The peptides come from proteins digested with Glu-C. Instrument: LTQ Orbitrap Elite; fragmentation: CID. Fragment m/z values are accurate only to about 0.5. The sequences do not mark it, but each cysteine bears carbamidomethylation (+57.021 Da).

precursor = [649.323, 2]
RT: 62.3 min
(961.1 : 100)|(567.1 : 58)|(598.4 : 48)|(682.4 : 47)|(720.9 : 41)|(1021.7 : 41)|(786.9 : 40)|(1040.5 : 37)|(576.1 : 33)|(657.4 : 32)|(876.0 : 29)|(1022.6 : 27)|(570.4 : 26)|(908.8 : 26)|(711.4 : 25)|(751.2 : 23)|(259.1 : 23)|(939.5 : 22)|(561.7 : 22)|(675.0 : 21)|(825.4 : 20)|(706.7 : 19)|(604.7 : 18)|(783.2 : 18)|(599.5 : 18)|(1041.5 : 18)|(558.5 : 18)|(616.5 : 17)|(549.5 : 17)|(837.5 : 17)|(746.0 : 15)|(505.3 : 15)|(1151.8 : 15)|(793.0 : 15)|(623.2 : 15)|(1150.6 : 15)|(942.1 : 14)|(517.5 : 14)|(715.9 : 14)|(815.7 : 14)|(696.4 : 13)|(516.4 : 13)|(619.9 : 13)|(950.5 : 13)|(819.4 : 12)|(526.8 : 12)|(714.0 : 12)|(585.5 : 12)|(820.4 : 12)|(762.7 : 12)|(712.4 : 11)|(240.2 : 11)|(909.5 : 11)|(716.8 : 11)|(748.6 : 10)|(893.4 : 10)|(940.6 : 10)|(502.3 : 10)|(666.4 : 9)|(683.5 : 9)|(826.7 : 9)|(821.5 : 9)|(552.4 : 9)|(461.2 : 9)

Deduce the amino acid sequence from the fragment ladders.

With a charge of 2+, the precursor at m/z 649.323 amounts to 1296.631 Da as a neutral molecule.

y fragments, read from the C-terminus, starting with one water and one proton (19.018):
y? 461.2: +442.2 = unidentified residues
y? 598.4: +137.2 = H
y? 711.4: +113.0 = L/I
y? 825.4: +114.0 = N
y? 939.5: +114.1 = N
y? 1040.5: +101.0 = T
Subtract the last y ion from the whole peptide (MH+): 257.1 = maybe A + W, or C(+57.02) + P, or E + K/Q, or R + T; order not shown

We read the b series from the N-terminus, starting from a proton (1.007):
b? 837.5: +836.5 = unidentified residues
b? 950.5: +113.0 = L/I
b? 1021.7: +71.2 = A
b? 1150.6: +128.9 = E
Interval from the last b ion to the full peptide (MH+ less H2O): 129.0 = E

Reading, N- to C-terminus: {257.1}TNNLHLAEE (unresolved stretches are given as masses). Each L may be isoleucine.

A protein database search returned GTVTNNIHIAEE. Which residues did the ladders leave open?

GTV accounts for the 257.1 gap (calc. 257.138).
Peptide mass: 1296.631 Da (calculated).

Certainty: secure
Ions assigned:
  461.2 y4
  598.4 y5
  711.4 y6
  825.4 y7
  939.5 y8
  1040.5 y9
  837.5 b8
  950.5 b9
  1021.7 b10
  1150.6 b11
  576.1 b11++
  259.1 y2-H2O
  240.2 b3-H2O
  682.4 b7-H2O
  570.4 y10++ or b6-NH3
  599.5 y5 isotope
  683.5 b7-H2O isotope
  712.4 y6 isotope
  940.6 y8 isotope
  1022.6 b10 isotope
  1041.5 y9 isotope